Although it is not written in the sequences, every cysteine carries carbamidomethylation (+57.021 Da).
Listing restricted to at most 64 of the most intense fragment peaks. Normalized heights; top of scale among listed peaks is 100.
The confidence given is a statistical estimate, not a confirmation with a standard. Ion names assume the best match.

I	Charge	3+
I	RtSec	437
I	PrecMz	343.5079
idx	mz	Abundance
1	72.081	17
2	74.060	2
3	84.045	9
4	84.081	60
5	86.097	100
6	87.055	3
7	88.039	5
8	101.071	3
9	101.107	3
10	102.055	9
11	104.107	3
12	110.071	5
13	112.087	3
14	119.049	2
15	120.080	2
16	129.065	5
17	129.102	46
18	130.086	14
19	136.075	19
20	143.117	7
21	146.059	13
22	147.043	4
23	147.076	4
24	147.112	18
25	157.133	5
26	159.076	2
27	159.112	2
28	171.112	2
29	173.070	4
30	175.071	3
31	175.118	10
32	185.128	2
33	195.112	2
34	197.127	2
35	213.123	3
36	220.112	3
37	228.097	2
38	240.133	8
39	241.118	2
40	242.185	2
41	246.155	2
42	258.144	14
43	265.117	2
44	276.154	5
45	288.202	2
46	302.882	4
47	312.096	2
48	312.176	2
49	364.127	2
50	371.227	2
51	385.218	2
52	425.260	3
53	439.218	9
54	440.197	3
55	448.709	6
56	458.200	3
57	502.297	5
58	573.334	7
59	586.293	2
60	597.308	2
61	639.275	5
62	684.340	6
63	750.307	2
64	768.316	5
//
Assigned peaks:
m/z 175.118: y_1
m/z 312.176: y_2
m/z 425.260: y_3
m/z 597.308: y_5
m/z 684.340: y_6
m/z 175.071: b_2
m/z 228.097: b_3-H2O
m/z 147.076: a_2
m/z 240.133: SAV-H2O internal
m/z 258.144: SAV internal
m/z 72.081: immonium V
m/z 86.097: immonium L/I
m/z 110.071: immonium H
m/z 112.087: immonium R-NH3
ID: SSAVSGN[+0.9840]LHR
How sure: tentative

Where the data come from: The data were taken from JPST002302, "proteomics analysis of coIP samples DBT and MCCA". The analysed material came from Mus musculus. Conditions of this sample: genotype: wild type; treatment: anti-MCCA antibody pull-down. Protease used: trypsin. The instrument was Q Exactive, and the fragmentation method was HCD.